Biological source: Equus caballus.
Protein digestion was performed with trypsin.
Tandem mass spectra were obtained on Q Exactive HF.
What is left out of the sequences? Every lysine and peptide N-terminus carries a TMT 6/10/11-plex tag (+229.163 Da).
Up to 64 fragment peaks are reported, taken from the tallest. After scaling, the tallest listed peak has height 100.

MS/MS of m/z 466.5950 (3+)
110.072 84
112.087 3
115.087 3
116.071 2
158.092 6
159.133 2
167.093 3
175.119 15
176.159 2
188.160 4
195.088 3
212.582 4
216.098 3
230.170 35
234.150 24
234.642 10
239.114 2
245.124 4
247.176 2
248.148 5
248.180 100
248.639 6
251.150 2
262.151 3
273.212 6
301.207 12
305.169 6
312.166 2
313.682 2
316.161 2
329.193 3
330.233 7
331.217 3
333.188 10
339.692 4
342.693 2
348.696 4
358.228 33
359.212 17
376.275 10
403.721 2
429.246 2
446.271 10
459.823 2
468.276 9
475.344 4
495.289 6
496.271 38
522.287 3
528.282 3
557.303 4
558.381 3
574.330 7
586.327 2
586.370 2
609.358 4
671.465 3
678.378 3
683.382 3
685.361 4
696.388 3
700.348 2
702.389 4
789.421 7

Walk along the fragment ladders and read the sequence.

Neutral precursor mass: 1396.763 Da, from m/z 466.5950 at charge 3+.

y series, C-terminal end first, starting from the mass of water plus a proton (19.018):
y1 175.119: +156.101 = R
y2 262.151: +87.032 = S
y3 333.188: +71.037 = A
y4 446.271: +113.083 = L/I
y5 574.330: +128.059 = Q
y6 702.389: +128.059 = Q
y7 789.421: +87.032 = S
Difference between MH+ and the last y ion: 608.35 = an unresolved gap

b series from the N-terminal end, starting value H+ (1.007):
b1 359.212: +358.205 = E with the terminal +229.16
b2 496.271: +137.059 = H
b3 609.358: +113.087 = L/I
b4 696.388: +87.030 = S

The spectrum matches EHLSQQIASR, whose calculated mass is 1396.763 Da. The ladders do not distinguish L from I.

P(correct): 99%
Fragment ions: y1 +R at 175.119 | y2 +S at 262.151 | y3 +A at 333.188 | y4 +I at 446.271 | y5 +Q at 574.330 | y6 +Q at 702.389 | y7 +S at 789.421 | b1 +E at 359.212 | b2 +H at 496.271 | b2^2 at 248.639 | b3 +L at 609.358 | b4 +S at 696.388 | b4^2 at 348.696 | y1-NH3 at 158.092 | y2-NH3 at 245.124 | y3-NH3 at 316.161 | y4-NH3 at 429.246 | y5-NH3 at 557.303 | y6-NH3 at 685.361 | y6-H2O^2 at 342.693 | b4-H2O at 678.378 | b4-H2O^2 at 339.692 | b5-H2O^2 at 403.721 | a1 at 331.217 | a2 at 468.276 | int(SQ) at 216.098 | int(HL) at 251.150 | imm. H at 110.072 | imm. R-NH3 at 112.087 | intact tag at 230.170